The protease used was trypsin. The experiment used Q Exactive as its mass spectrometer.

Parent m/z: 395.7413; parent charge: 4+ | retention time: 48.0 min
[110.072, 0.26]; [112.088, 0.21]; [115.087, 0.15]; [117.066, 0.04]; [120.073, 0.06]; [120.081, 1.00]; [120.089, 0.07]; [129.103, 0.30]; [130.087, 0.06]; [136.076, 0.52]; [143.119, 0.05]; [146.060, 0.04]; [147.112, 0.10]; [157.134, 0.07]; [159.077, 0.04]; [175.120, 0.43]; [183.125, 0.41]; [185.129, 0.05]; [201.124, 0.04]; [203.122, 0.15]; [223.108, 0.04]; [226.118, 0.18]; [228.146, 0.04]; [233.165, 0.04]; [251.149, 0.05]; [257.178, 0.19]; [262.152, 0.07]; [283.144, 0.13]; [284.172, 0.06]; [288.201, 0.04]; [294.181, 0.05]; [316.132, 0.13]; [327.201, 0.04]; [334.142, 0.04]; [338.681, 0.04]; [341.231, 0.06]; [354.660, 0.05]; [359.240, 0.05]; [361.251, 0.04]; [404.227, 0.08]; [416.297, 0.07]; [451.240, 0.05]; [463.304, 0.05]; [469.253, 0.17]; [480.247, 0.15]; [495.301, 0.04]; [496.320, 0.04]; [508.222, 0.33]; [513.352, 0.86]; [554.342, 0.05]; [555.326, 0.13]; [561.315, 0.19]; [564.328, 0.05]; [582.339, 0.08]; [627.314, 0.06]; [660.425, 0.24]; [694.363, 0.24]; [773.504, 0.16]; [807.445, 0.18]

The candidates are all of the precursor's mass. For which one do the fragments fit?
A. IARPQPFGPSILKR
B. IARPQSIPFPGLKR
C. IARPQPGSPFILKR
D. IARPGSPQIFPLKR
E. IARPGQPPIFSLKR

Option D. b and y ion matches: 4 for A, 4 for B, 7 for C, 12 for D and 5 for E.

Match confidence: secure, 99%
Peaks accounted for: 120.08 immonium F; 513.35 y4; 175.12 y1; 660.43 y5; 112.09 immonium R-17; 257.18 y4^2; 807.45 b8; 226.12 int(PQ); 773.50 y6; 582.34 b6; 404.23 b8^2; 157.13 a2; 416.30 y3; 341.23 b3; 185.13 b2; 564.33 b6-18; 554.34 a6; 495.30 b5; 496.32 y4-17; 228.15 int(AR)